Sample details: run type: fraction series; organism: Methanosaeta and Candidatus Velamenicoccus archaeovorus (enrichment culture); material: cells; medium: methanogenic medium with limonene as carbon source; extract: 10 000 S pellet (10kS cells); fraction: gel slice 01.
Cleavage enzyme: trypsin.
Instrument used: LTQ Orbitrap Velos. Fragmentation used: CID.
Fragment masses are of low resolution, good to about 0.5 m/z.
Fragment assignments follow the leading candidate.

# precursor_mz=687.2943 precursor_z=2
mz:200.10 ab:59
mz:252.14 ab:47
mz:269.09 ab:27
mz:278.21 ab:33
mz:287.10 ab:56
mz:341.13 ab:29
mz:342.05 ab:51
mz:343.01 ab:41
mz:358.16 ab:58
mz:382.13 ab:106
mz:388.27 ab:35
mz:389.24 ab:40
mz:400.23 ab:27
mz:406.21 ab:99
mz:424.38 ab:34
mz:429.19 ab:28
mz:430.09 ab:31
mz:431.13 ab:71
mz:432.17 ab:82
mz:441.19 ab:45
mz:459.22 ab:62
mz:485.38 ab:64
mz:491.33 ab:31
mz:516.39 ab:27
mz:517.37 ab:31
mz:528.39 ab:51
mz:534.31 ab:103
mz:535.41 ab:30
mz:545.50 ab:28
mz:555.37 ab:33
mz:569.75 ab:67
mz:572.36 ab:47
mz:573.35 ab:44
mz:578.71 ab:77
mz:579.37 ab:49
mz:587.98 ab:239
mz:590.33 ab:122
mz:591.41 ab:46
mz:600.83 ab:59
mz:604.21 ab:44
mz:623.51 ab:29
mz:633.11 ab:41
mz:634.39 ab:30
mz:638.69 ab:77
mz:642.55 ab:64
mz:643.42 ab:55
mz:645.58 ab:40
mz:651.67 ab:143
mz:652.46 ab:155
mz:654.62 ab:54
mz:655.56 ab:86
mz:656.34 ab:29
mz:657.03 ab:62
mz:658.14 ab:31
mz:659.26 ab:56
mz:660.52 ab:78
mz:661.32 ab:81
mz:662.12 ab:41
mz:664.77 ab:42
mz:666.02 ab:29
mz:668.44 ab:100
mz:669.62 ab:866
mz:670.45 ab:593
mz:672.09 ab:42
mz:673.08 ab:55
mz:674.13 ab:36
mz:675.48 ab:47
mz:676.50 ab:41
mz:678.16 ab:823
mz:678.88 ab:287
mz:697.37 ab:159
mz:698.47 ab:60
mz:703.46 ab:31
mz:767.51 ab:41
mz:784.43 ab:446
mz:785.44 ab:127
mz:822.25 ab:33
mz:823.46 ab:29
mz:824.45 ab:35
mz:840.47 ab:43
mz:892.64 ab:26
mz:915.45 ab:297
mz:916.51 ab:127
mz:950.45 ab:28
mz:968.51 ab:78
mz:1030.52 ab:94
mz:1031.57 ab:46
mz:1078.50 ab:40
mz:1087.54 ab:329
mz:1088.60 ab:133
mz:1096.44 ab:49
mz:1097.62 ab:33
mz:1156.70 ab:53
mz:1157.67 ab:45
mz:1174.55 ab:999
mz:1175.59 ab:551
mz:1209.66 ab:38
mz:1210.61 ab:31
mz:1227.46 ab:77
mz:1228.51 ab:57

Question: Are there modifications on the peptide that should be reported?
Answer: No.

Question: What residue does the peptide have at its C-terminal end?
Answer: Lysine, i.e. K.

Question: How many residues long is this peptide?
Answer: Number of residues: 12.

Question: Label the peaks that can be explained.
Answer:
y2	278.21
y3	406.21
y4	534.31
y5	697.37
y6	784.43
y7	915.45
y8	1030.52
y9	1087.54
y10	1174.55
y10(2+)	587.98
b2	200.10
b3	287.10
b5	459.22
b6	590.33
b8	840.47
b9	968.51
b10	1096.44
b11	1227.46
y3-H2O	388.27
y3-NH3	389.24
b3-H2O	269.09
b5-H2O	441.19
b6-H2O	572.36
b7-H2O	659.26
b9-H2O	950.45
b10-H2O	1078.50
precursor-H2O(2+)	678.16
y4 M+1	535.41
b6 M+1	591.41
y5 M+1	698.47
y6 M+1	785.44
y7 M+1	916.51
y8 M+1	1031.57
y9 M+1	1088.60
b10 M+1	1097.62
y10 M+1	1175.59
b11 M+1	1228.51

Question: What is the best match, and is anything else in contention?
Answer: AQSGDMSYQQMK
Estimated probability: 99%

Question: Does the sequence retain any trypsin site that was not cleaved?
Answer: Count: 0.

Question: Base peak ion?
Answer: m/z 1174.55 = y10; the last 10 residues (SGDMSYQQMK), charge 1+.